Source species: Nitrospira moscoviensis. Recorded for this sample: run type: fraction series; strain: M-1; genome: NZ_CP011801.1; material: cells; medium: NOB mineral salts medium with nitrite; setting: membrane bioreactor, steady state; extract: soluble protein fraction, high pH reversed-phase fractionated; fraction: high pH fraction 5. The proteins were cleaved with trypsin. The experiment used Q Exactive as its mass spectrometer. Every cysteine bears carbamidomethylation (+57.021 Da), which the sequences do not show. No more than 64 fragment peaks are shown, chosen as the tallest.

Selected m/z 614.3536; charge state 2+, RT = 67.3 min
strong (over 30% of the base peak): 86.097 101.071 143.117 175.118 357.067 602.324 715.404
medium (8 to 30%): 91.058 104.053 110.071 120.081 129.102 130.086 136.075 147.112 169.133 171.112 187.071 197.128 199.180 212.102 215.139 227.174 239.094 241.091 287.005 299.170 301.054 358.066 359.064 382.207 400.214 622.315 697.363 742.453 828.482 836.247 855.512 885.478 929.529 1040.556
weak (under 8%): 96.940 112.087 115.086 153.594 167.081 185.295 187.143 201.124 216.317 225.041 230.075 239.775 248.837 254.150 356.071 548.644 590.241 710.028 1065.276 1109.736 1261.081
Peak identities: {"y_1": 175.118, "y_5": 602.324, "y_6": 715.404, "y_7": 828.482, "y_8": 929.529, "b_2": 171.112, "b_3": 299.170, "b_4": 400.214, "y_9-NH3": 1040.556, "b_4-H2O": 382.207, "a_2": 143.117, "TI-CO internal": 187.143, "TI-H2O internal": 197.128, "II-CO internal": 199.180, "TI internal": 215.139, "II internal": 227.174, "imm. L/I": 86.097, "imm. Q": 101.071, "imm. R-NH3": 112.087}
What it could be:
* GLQTIIAQVER, probability 0.99
Modified residues: none | Chemical formula: C53H94N16O17 | Error: -4.6 ppm | Explained intensity: 51% | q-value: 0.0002 | Taxon: Nitrospira moscoviensis | Observed mass: 1226.693 Da